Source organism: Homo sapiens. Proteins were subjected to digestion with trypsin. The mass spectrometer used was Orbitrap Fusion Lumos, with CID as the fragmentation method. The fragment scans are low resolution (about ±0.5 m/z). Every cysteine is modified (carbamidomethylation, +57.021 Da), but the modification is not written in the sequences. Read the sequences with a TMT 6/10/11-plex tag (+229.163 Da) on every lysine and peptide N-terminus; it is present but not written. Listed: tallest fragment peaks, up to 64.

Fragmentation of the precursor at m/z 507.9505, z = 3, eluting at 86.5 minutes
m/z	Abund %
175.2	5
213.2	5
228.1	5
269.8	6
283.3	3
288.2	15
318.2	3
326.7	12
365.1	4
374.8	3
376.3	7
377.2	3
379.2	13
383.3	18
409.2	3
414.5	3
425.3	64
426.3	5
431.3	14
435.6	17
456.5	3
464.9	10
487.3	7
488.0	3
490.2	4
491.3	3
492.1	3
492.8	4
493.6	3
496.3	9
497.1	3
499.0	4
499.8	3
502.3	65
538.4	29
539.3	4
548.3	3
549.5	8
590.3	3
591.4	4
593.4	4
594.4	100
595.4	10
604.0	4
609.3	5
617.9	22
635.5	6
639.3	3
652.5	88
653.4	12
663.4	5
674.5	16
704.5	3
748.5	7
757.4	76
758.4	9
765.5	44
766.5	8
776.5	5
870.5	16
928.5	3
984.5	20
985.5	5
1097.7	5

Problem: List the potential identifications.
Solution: SNYYLNIHLR
P(correct): 0.99
Could also be: none

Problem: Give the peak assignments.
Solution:
* 175.2 = y1
* 213.2 = y3²⁺
* 269.8 = y4²⁺
* 288.2 = y2
* 326.7 = y5²⁺
* 379.2 = b4²⁺
* 383.3 = y6²⁺
* 425.3 = y3
* 426.3 = y3 isotope
* 431.3 = b2
* 435.6 = b5²⁺
* 464.9 = y7²⁺
* 492.8 = b6²⁺
* 502.3 = prec-H2O³⁺
* 538.4 = y4
* 539.3 = y4 isotope
* 549.5 = b7²⁺
* 594.4 = b3
* 595.4 = b3 isotope
* 617.9 = b8²⁺
* 652.5 = y5
* 653.4 = y5 isotope
* 674.5 = b9²⁺
* 748.5 = y6-NH3
* 757.4 = b4
* 758.4 = b4 isotope
* 765.5 = y6
* 766.5 = y6 isotope
* 870.5 = b5
* 928.5 = y7
* 984.5 = b6
* 985.5 = b6 isotope
* 1097.7 = b7

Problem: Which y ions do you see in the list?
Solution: y1, y2, y3, y4, y5, y6 and y7.

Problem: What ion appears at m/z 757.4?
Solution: The ion b4 gives the peak at m/z 757.4; it corresponds to the first 4 residues (SNYY), charge 1+.